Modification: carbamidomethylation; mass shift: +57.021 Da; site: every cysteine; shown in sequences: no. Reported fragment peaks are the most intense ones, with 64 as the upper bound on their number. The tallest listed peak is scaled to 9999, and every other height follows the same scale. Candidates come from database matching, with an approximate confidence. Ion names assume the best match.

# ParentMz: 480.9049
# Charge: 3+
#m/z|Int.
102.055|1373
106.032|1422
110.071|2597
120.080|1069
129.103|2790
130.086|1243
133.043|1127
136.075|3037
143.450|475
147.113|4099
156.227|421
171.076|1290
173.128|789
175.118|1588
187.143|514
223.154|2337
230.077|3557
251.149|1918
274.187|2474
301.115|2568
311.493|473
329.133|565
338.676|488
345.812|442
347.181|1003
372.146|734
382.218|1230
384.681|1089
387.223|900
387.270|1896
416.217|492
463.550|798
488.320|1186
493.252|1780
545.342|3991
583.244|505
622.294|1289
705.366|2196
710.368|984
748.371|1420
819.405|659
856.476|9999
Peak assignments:
  175.118 y1
  274.187 y2
  387.270 y3
  488.320 y4
  545.342 y5
  705.366 y6
  819.405 y7
  251.149 b2
  493.252 b4
  622.294 b5
  347.181 b3-18
  223.154 a2
  102.055 E immonium
  110.071 H immonium
  133.043 C(cam) immonium
Top candidate: HINQENCGTLVR
Conf.: almost certain, 99%
Modifications: only the fixed ones | Intensity explained: 39% | Bonds covered: 9 of 11 | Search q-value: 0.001 | Protein match: Uncharacterized protein (SAMN05444388_10270, A0A1M5IF02) | Position in protein: 105-116 | Neutral mass: 1439.693 Da

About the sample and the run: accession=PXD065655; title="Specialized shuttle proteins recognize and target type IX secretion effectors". The sample comes from Flavobacterium johnsoniae. Conditions of this sample: strain: CJ1827 (streptomycin-resistant derivative of ATCC 17061); material: cell lysate; medium: Casitone Yeast Extract (CYE); extract: anti-GFP co-immunoprecipitation after DSSO cross-linking. Protease used: trypsin. Analysis was carried out on Q Exactive Plus. Processing: isotope clusters collapsed and converted to charge 1; other peaks left as measured.